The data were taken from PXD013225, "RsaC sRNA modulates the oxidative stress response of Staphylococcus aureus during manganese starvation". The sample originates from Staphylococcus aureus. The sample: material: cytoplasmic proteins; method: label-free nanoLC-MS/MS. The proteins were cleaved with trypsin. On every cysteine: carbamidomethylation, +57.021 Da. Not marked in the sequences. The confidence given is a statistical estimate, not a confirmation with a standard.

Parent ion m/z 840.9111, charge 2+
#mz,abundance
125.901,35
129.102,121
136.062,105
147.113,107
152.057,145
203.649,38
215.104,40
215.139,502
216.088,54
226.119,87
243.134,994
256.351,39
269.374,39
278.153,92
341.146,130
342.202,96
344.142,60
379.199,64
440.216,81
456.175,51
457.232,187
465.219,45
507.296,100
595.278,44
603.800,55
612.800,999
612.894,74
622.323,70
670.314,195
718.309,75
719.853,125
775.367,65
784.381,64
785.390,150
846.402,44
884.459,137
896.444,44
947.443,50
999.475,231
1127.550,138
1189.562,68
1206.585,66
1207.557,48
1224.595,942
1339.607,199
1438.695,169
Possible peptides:
1. IEVDPQDVYDKTMK: 0.99
Mods: none | Mass error: +0.0 ppm
Fragment assignments:
  147.113 y1
  278.153 y2
  379.199 y3
  507.296 y4
  622.323 y5
  785.390 y6
  884.459 y7
  999.475 y8
  1127.550 y9
  1224.595 y10
  612.800 y10^2+
  1339.607 y11
  670.314 y11^2+
  1438.695 y12
  719.853 y12^2+
  784.381 y13^2+
  243.134 b2
  342.202 b3
  457.232 b4
  896.444 b8
  129.102 y1-H2O
  1206.585 y10-H2O
  1207.557 y10-NH3
  603.800 y10-H2O^2+
  775.367 y13-H2O^2+
  215.139 a2
  215.104 internal VD
  226.119 internal PQ
  341.146 internal DPQ
  440.216 internal VDPQ
  456.175 internal DPQD
  718.309 internal PQDVYD